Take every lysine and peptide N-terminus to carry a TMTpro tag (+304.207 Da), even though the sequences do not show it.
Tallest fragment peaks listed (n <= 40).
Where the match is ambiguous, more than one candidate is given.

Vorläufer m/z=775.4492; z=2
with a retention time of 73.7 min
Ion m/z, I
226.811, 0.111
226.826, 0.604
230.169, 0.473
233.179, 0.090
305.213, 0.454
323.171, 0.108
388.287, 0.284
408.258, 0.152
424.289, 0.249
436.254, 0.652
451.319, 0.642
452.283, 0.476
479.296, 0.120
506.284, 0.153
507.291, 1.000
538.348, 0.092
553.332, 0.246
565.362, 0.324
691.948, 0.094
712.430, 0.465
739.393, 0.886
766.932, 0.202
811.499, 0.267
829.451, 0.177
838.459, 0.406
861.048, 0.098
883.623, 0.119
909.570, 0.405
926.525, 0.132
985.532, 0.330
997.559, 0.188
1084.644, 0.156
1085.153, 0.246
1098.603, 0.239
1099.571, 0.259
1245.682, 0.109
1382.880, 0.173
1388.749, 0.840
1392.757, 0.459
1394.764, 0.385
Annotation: 305.213 = tag ion, 424.289 = a1, 451.319 = y1, 452.283 = b1, 553.332 = b2, 565.362 = y2, 712.430 = y3, 739.393 = b4, 766.932 = precursor-NH3++, 811.499 = y4, 838.459 = b5, 926.525 = y5, 985.532 = b6, 997.559 = y6, 1098.603 = y7, 1099.571 = b7
Assignment: FTADVFNK (firm, 99%)
Elemental formula: C60[13C]14H114N12[15N]4O19
Mass error: +2.7 ppm
Matched intensity: 45%
Cleavages seen: 7 of 7
Taxon: Bdellovibrio bacteriovorus
Order taken from the database: none

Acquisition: The material is from Bdellovibrio bacteriovorus HD100. Sample details: strain: HD100 and K-12 MG1655; material: cell pellet; genotype: wild type; medium: Ca/HEPES buffer. Protein cleavage by trypsin. MS instrument: Orbitrap Fusion Lumos.